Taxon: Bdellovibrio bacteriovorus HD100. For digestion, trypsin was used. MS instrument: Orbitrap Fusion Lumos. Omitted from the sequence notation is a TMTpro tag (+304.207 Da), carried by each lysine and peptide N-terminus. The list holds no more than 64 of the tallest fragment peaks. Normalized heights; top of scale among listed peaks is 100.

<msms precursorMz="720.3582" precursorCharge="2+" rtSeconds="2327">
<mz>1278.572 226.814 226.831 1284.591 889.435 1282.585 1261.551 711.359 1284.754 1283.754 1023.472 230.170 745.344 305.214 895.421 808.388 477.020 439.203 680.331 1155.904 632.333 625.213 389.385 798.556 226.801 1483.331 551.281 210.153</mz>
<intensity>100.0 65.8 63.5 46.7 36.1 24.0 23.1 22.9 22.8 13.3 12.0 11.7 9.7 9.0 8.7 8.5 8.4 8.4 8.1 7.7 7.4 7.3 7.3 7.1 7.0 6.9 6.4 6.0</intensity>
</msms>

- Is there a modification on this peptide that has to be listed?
  Modifications to report: none.

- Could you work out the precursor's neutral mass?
  It comes to 1438.702 Da, via (m/z − 1.00728) × 2.

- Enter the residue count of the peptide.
  It contains 9 residues.

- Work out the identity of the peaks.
  cleaved tag = 305.21 | b2 = 551.28 | y5 = 632.33 | b3 = 680.33 | p-H2O++ = 711.36 | b4 = 808.39 | y7 = 889.44 | b5 = 895.42 | b6 = 1023.47

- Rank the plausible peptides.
  - MDEQSQIER | 99%

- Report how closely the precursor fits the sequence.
  From the calculated m/z, 720.3596, an error of -2.0 ppm follows.